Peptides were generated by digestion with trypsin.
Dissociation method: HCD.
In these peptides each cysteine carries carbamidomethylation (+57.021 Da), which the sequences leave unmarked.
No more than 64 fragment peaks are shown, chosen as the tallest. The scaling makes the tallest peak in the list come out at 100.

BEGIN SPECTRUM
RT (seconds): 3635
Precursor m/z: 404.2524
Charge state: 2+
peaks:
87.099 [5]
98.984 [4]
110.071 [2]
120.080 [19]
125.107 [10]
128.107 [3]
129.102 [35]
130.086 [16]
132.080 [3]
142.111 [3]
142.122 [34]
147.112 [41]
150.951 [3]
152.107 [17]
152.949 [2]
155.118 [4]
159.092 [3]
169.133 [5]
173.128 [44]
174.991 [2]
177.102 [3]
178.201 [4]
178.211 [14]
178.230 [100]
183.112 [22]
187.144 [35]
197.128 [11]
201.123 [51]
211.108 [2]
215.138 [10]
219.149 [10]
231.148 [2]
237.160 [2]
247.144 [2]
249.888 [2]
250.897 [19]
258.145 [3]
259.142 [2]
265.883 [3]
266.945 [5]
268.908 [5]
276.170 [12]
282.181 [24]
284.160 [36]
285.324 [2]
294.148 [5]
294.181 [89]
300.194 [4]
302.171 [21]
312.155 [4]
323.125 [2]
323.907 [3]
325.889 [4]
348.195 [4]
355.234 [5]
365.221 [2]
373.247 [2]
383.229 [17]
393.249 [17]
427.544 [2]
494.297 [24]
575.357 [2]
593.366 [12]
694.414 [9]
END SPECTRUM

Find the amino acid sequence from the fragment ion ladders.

Converting the precursor at m/z 404.2524 (2+) to neutral mass gives 806.490 Da.

The y series goes from the C-terminus, and its starting value is water plus a proton (19.018):
y1 147.112: +128.094 = K
y2 294.181: +147.069 = F
y3 393.249: +99.068 = V
y5 593.366: +200.117 = tentatively L/I + S, or T + V, order unknown
y6 694.414: +101.048 = T
Between the last y ion and the whole peptide (MH+): 113.08 = L/I

Beginning at a proton (1.007), read the b ions from the N-terminus:
b2 215.138: +214.131 = tentatively L/I + T, order unknown
b3 302.171: +87.033 = S

b 302.171 plus y 393.249 differs from the neutral mass plus two protons by 113.08 = L/I

The peptide assignment is ITSLVFK, for which the calculated mass is 806.490 Da. The steps do not tell L from I, so the letters chosen there are not shown by the ladders.

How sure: 99%
Assignments: 147.112 = y1 +K | 294.181 = y2 +F | 393.249 = y3 +V | 593.366 = y5 +SL | 694.414 = y6 +T | 215.138 = b2 +IT | 302.171 = b3 +S | 129.102 = y1-H2O | 130.086 = y1-NH3 | 276.170 = y2-H2O | 575.357 = y5-H2O | 197.128 = b2-H2O | 284.160 = b3-H2O | 187.144 = a2 | 282.181 = internal SLV-H2O | 300.194 = internal SLV | 120.080 = Imm-F